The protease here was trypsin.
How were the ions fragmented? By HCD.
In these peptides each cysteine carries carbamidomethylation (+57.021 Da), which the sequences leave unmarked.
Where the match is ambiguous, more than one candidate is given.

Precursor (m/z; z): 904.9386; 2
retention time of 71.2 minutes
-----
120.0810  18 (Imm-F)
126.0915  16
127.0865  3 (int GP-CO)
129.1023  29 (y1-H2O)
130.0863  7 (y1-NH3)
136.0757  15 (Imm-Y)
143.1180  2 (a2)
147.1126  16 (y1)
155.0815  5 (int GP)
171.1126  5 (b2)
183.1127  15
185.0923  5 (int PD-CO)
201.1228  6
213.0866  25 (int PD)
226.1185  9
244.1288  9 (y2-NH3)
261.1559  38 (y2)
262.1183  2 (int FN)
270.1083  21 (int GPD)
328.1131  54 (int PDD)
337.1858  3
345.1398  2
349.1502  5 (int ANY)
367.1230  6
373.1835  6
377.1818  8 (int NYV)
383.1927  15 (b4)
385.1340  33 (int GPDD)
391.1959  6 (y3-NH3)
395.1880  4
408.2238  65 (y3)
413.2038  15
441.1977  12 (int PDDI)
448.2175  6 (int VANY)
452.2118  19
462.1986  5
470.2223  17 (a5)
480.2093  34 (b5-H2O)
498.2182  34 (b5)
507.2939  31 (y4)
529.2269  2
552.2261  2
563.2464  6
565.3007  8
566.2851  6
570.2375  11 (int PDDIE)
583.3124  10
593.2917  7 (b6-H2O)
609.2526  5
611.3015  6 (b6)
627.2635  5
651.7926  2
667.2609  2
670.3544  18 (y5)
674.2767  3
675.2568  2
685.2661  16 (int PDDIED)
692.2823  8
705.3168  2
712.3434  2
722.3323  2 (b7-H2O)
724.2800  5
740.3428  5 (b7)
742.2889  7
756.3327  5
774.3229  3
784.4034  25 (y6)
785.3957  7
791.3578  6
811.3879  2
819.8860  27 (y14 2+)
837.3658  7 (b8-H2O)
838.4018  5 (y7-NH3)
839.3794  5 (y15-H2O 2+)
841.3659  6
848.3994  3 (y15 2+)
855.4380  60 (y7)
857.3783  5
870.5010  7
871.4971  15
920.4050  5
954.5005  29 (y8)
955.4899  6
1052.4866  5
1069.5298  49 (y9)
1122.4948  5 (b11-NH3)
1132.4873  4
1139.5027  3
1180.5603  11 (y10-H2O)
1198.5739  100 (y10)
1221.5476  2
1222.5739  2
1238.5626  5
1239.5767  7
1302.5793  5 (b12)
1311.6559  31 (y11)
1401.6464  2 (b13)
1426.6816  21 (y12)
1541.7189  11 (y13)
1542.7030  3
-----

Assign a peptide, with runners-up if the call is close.
LGPDDIEDVANYVFNK [0.99]

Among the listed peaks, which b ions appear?
b2, b4, b5, b6, b7, b12 and b13.

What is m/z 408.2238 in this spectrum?
What appears at m/z 408.2238 is y3, namely the last 3 residues (FNK), charge 1+.

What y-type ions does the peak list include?
y1, y2, y3, y4, y5, y6, y7, y8, y9, y10, y11, y12, y13, y14 and y15.